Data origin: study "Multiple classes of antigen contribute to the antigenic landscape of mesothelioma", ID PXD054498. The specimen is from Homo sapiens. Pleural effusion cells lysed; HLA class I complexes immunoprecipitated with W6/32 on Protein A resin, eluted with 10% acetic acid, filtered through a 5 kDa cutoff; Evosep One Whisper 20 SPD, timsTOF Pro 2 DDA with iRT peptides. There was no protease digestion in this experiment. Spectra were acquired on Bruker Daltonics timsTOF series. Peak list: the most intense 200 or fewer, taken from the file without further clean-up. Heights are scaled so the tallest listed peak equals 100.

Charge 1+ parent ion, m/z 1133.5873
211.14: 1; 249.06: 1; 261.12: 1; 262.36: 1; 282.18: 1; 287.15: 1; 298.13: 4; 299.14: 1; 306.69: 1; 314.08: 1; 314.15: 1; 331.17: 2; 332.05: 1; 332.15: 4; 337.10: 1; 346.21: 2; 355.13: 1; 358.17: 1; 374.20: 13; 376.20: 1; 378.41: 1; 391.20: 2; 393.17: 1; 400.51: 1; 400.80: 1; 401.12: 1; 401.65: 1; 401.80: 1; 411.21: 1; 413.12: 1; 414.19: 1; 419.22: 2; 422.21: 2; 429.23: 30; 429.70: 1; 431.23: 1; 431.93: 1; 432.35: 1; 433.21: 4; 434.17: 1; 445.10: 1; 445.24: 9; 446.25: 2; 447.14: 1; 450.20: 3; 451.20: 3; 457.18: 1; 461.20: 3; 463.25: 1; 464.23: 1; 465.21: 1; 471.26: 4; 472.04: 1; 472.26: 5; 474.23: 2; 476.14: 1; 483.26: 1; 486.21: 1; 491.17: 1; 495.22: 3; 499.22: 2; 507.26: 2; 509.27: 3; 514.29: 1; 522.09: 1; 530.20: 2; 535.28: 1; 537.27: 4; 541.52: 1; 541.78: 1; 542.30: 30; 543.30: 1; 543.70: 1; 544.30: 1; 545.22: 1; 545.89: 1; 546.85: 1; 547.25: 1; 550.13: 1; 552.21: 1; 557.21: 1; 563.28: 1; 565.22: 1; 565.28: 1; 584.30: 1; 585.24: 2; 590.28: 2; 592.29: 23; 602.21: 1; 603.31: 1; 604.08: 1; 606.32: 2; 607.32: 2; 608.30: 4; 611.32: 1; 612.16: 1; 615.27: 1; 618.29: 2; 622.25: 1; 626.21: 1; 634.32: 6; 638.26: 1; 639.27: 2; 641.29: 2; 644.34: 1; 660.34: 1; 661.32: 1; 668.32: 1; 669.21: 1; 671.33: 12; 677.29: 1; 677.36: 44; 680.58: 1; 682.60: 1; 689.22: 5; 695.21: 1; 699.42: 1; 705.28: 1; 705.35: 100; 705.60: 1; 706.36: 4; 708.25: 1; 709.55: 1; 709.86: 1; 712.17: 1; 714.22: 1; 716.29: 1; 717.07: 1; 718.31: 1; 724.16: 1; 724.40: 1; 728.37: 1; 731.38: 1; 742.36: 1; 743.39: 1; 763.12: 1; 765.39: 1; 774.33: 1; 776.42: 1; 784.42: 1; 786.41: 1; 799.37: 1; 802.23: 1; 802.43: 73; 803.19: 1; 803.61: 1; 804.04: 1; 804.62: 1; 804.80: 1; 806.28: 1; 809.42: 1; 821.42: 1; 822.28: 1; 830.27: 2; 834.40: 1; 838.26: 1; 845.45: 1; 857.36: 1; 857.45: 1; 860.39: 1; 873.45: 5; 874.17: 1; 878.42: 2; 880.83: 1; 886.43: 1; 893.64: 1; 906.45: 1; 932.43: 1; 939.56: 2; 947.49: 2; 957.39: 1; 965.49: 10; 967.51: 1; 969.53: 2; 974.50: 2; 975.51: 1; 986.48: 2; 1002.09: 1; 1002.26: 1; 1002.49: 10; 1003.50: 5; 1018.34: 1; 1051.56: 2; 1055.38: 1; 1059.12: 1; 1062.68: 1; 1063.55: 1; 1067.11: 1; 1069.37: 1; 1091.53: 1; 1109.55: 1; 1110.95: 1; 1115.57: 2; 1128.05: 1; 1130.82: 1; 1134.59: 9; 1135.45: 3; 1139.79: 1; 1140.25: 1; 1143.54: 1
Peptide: APYPLYPAEL
Chance of being right: 0.98
Monoisotopic mass: 1132.5805 Da; Share of listed intensity explained: 56%; Bond coverage: 6 of 9; Organism: Homo sapiens; Order not shown by the fragments: A1-P2, P4-L5, P7-A8
Interpreted peaks:
211.14 → internal PL
261.12 → internal PY
298.13 → internal PAE
299.14 → internal PAE M+1
332.15 → b3+
374.20 → internal YPL
429.23 → y4+
445.24 → internal LYPA
446.25 → internal LYPA M+1
461.20 → internal YPAE
471.26 → internal PYPL
514.29 → a5+
537.27 → internal YPLY
542.30 → b5+
543.30 → b5+ M+1
592.29 → y5+
634.32 → internal PYPLY
671.33 → internal PLYPAE
677.36 → a6+
705.35 → b6+
706.36 → b6+ M+1
731.38 → internal PYPLYP
845.45 → a8+
873.45 → b8+
947.49 → y8-H2O+
965.49 → y8+
974.50 → a9+
975.51 → a9+ M+1
1002.49 → b9+
1003.50 → b9+ M+1
1115.57 → precursor-H2O+